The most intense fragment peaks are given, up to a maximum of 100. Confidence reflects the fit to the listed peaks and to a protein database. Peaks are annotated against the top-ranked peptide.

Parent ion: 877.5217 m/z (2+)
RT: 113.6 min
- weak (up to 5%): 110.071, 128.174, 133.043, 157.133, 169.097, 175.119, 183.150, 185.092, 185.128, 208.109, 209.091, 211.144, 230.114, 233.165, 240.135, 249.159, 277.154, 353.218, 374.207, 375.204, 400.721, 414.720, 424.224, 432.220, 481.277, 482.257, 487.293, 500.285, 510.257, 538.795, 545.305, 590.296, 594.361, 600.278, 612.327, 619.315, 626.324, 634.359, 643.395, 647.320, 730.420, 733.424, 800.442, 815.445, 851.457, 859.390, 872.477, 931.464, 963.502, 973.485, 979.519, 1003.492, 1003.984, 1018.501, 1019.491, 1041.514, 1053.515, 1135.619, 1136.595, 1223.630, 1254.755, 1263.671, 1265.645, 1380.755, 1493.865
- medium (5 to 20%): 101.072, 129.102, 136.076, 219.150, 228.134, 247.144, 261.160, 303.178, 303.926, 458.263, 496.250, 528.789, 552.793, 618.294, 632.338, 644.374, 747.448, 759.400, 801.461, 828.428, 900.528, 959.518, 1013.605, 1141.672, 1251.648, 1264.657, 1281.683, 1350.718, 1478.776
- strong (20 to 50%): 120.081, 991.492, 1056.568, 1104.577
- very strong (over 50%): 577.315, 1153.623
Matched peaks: 175.119 [y(1)] | 643.395 [y(6)] | 730.420 [y(7)] | 801.461 [y(8)] | 900.528 [y(9)] | 1013.605 [y(10)] | 1141.672 [y(11)] | 1254.755 [y(12)] | 1493.865 [y(15)] | 747.448 [y(15)++] | 261.160 [b(2)] | 500.285 [b(5)] | 233.165 [a(2)] | 101.072 [Imm-Q] | 120.081 [Imm-F]
Best hit: IFPAALQLVASGAVQLR
Reliability: fairly confident, 90%
Protein match: Trifunctional purine biosynthetic protein adenosine-3 (Gart, Q64737)
Protein's organism: Mus musculus
Another precursor seems to contribute: KTDLC(cam)PIYIFVQPPSLDVLEQR (3+), giving 303.178 [y(2)] | 432.220 [y(3)] | 458.263 [b(4)] | 545.305 [y(4)] | 618.294 [b(5)] | 644.374 [y(5)] | 759.400 [y(6)] | 828.428 [b(7)] | 959.518 [y(8)] | 991.492 [b(8)] | 1056.568 [y(9)] | 1104.577 [b(9)] | 1153.623 [y(10)] | 1251.648 [b(10)] | 1281.683 [y(11)] | 1350.718 [b(11)] | 1380.755 [y(12)] | 1478.776 [b(12)]

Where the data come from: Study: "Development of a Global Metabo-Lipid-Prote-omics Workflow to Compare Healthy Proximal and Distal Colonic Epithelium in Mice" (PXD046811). Species: Mus musculus. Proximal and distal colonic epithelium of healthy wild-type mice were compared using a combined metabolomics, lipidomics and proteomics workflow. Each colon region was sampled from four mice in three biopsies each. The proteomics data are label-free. Conditions of this sample: genotype: wild type; health: healthy. The proteins were cleaved with trypsin. Data were collected with HCD fragmentation on Q Exactive HF-X.